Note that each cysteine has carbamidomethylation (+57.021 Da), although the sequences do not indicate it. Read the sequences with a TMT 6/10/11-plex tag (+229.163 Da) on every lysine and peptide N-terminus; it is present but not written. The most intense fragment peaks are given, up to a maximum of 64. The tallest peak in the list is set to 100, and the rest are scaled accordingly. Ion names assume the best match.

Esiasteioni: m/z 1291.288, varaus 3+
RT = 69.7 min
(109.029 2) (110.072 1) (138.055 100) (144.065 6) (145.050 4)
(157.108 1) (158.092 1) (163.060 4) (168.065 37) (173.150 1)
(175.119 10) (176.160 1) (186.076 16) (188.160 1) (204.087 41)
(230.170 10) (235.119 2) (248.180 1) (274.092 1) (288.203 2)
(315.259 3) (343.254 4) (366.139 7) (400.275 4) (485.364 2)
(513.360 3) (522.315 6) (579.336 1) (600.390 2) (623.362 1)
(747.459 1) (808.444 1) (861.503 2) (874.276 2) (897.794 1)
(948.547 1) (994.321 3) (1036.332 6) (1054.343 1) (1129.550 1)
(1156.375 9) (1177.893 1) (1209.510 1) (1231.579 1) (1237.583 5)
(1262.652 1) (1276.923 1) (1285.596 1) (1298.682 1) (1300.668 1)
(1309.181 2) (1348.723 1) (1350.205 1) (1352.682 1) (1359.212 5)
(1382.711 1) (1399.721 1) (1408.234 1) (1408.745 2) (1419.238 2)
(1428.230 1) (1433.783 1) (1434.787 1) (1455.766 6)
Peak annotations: none
Ranking: not identified

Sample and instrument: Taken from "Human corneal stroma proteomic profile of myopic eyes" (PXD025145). Source species: Homo sapiens. Conditions of this sample: run type: fraction series; material: corneal stroma tissue (surgical lenticule); clinical group: myopia; tmt channels: low myopia (3 pools) and high myopia (3 pools); fraction: fraction 14. For digestion, trypsin was used. The instrument in this experiment was Q Exactive; ions were fragmented by HCD.